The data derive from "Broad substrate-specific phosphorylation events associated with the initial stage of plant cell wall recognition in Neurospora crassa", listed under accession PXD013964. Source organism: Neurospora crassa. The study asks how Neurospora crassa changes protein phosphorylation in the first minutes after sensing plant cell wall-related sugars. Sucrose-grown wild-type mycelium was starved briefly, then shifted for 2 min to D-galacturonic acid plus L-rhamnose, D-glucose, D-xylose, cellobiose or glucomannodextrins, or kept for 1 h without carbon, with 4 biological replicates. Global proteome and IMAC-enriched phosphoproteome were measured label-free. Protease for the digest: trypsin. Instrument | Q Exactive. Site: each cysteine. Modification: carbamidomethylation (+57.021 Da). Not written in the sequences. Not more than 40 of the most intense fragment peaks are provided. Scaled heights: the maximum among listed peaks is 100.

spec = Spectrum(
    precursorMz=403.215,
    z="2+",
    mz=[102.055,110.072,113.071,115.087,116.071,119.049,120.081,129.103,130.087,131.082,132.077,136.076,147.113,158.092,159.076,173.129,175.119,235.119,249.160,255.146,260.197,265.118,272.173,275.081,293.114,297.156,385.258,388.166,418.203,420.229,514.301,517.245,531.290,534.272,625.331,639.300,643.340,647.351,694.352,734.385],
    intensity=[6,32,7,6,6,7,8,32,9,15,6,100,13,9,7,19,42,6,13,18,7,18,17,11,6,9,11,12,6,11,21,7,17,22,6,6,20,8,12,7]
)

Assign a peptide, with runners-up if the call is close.
#1 ASINCLK, probability 99%

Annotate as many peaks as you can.
y1-H2O at 129.10; y1-NH3 at 130.09; a2 at 131.08; y1 at 147.11; b2 at 159.08; y2 at 260.20; y3 at 420.23; y4-NH3 at 517.25; y4 at 534.27; y5 at 647.35; y6 at 734.39

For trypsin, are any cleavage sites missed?
Missed cleavages: none.